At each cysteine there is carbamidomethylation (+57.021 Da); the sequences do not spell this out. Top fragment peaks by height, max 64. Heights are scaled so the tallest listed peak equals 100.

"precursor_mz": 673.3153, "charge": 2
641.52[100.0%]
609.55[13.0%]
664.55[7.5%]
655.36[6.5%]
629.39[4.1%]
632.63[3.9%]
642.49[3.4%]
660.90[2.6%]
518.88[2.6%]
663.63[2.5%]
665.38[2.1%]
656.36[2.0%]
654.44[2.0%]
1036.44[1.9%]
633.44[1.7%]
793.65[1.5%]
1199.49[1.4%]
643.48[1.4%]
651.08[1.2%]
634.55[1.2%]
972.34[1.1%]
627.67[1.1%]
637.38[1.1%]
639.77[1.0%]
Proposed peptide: RM[Oxidation]ETM[Oxidation]AGNLYK
Confidence: strong, 90%
Other candidates: nothing close
Modified residues: oxidation on M2 and oxidation on M5
Elemental formula: C55H92N16O19S2
Calculated mass: 1344.6166 Da
Error: -0.4 ppm
Share of listed intensity explained: 4%
Bonds covered: 2 of 10
Precursor neutral mass: 1344.616 Da
Stretches of unproven order: R1-L9
Annotation: 518.88: b9++ | 1036.44: b9 | 1199.49: b10

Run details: Taxon: Magallana gigas. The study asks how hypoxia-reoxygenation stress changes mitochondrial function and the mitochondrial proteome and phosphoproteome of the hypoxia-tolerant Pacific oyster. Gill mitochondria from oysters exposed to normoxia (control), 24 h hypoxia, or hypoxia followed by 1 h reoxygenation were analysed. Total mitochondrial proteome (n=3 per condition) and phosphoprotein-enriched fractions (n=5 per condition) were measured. The sample: material: gill mitochondria; extract: phosphoprotein-enriched mitochondrial proteins. The sample was digested using trypsin. Fragment masses are of low resolution, good to about 0.5 m/z.